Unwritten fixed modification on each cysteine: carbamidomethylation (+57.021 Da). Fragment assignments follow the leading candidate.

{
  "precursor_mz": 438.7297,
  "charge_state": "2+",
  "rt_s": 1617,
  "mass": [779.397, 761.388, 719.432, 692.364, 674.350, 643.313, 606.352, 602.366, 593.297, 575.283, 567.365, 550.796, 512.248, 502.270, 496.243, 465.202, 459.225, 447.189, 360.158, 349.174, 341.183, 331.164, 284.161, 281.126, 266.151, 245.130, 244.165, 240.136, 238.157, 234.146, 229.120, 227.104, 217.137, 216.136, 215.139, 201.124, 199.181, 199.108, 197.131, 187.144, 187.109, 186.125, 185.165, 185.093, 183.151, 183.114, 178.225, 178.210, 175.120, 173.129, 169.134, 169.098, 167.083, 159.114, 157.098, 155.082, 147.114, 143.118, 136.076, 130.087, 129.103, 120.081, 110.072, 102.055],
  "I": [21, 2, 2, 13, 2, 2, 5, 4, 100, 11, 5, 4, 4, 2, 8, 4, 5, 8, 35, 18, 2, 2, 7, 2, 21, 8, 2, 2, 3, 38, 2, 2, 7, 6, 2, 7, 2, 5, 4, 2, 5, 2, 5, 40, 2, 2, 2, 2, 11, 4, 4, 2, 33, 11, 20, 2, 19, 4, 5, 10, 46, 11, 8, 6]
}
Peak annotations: 147.11 y1; 234.15 y2; 349.17 y3; 496.24 y4; 593.30 y5; 692.36 y6; 779.40 y7; 185.09 b2; 284.16 b3; 643.31 b6; 129.10 y1-H2O; 130.09 y1-NH3; 216.14 y2-H2O; 331.16 y3-H2O; 575.28 y5-H2O; 674.35 y6-H2O; 761.39 y7-H2O; 167.08 b2-H2O; 266.15 b3-H2O; 157.10 a2; 159.11 int SV-CO; 169.10 int SV-H2O; 169.13 int VP-CO; 187.11 int SV; 197.13 int VP; 217.14 int PF-CO; 245.13 int PF; 360.16 int PFD; 447.19 int PFDS; 459.23 int VPFD; 120.08 imm(F)
Peptide call: PSVPFDSK
Match confidence: 99%
PTMs: none
Molecular formula: C40H61N9O13
Explained intensity: 81%
Specificity: one end was not made by the enzyme

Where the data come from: The fragmentation method was HCD, and the measurements were made on Orbitrap Fusion ETD. The sample consists of synthetic peptides.